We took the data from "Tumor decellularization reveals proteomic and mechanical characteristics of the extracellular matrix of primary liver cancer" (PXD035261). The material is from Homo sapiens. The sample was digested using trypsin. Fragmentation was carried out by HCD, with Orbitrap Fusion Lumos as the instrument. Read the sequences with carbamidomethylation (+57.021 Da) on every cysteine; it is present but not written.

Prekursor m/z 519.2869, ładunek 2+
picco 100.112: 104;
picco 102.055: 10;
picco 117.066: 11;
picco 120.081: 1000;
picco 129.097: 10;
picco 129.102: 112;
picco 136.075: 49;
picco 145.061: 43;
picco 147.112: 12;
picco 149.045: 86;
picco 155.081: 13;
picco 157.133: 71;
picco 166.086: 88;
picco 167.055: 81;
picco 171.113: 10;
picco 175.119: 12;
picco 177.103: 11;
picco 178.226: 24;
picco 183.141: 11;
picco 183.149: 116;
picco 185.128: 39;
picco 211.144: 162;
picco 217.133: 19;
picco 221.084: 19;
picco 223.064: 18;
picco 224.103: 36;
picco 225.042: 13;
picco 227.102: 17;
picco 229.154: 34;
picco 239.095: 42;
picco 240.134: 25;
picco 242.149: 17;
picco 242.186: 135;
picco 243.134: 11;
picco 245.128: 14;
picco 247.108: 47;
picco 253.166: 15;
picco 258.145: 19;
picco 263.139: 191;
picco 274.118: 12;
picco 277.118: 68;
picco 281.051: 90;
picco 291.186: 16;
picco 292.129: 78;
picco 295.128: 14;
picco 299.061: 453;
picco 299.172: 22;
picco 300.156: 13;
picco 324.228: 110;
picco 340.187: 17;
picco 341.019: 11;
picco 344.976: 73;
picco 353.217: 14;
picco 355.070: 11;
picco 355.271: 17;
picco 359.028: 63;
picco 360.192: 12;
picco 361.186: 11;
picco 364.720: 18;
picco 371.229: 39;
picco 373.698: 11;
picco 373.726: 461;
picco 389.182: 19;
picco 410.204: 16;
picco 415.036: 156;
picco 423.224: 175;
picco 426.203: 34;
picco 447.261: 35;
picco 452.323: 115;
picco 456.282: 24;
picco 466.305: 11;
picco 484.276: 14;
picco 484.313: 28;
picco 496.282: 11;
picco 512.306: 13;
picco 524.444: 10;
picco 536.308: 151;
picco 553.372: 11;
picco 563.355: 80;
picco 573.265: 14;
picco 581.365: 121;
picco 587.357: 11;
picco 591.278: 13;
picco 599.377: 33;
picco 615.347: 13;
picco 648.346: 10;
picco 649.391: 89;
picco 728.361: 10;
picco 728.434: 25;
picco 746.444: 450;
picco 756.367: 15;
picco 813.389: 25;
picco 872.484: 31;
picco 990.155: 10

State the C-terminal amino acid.
F (phenylalanine).

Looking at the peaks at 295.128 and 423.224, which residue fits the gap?
Subtraction gives 128.096, which matches the residue mass of lysine (K) (128.095).

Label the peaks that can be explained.
y1 +F	166.09
y2 +E	295.13
y3 +K	423.22
y4 +L	536.31
y5 +L	649.39
y6 +P	746.44
y6²⁺	373.73
y7²⁺ +F	447.26
b2 +SG	145.06
b3 +F	292.13
b4 +P	389.18
b6 +LL	615.35
b8 +KE	872.48
y2-H2O	277.12
y6-H2O	728.43
y6-H2O²⁺	364.72
b3-H2O	274.12
a2	117.07
a4	361.19
a6	587.36
internal PL-CO	183.15
internal PL	211.14
internal FP-CO	217.13
internal KE-H2O	240.13
internal LK	242.19
internal FP	245.13
internal KE	258.15
internal PLL	324.23
internal LKE-H2O	353.22
internal LLK	355.27
internal LKE	371.23
internal PLLK	452.32
internal LLKE	484.31
internal PLLKE	581.37
immonium E	102.06
immonium F	120.08

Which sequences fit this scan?
- SGFPLLKEF [0.99]

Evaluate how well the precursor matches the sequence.
Against the calculated m/z of 519.2869, the error is -0.1 ppm.